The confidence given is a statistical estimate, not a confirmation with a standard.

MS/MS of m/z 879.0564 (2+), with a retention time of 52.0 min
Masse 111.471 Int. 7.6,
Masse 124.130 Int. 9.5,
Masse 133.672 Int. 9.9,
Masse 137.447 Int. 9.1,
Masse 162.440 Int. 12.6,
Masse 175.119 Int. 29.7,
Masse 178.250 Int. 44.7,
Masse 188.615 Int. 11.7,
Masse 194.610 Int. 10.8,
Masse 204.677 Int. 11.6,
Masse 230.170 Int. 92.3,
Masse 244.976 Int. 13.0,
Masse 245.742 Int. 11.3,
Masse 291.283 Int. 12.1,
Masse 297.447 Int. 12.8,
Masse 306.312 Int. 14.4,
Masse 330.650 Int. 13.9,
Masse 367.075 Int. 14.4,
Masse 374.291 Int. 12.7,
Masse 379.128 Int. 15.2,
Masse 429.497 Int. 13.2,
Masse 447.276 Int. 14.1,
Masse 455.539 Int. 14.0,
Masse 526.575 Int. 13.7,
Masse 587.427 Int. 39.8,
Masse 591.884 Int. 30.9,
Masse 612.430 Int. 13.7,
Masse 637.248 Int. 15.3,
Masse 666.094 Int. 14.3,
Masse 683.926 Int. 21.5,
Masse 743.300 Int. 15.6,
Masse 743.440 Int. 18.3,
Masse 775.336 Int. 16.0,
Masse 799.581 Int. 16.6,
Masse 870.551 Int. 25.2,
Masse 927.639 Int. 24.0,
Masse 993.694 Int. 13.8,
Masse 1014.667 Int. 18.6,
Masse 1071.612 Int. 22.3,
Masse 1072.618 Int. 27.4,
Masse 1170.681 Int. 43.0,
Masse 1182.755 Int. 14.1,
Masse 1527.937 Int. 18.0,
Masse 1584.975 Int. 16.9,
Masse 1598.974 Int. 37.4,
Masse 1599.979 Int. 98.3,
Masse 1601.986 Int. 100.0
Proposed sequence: [TMT6plex]-K[TMT6plex]VLQSPATTVVR
Certainty: almost certain
Not ruled out: none found
PTMs: a TMT 6/10/11-plex tag on the N-terminus and a TMT 6/10/11-plex tag on K1
Error: +0.3 ppm
Bond coverage: 7 of 11
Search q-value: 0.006
From protein: Polyribonucleotide nucleotidyltransferase 1, mitochondrial (PNPT1, Q8TCS8)
Protein positions: 750-761
Organism: Homo sapiens
Neutral mass: 1756.098 Da
Residues whose order the peaks leave open: P6-A7, T8-V11
Peaks accounted for: y1 175.119 | cleaved tag 230.170 | b1 587.427 | b7++ 591.884 | b9-H2O++ 683.926 | y7 743.440 | b3 799.581 | b4 927.639 | b5 1014.667 | y10 1071.612 | y10 isotope 1072.618 | y11 1170.681 | b7 1182.755

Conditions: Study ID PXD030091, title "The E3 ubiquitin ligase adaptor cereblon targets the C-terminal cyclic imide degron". The study covers Homo sapiens and Bos taurus. The study maps C-terminal cyclic imide post-translational modifications in proteins and tests whether the E3 ligase adaptor cereblon recognises them as degrons. Proteomes of tissues (red blood cells, bovine lens) and human cell lines were profiled by TMT-labelled quantitative proteomics to see how cereblon regulates these modifications globally. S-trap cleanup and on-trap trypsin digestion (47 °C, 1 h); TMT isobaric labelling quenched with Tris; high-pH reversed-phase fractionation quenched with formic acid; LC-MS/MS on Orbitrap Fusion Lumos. Sample conditions: strain: MM.1S; material: cells. Proteins were cut into peptides with trypsin. Mass spectrometer Orbitrap Fusion Lumos, fragmentation HCD.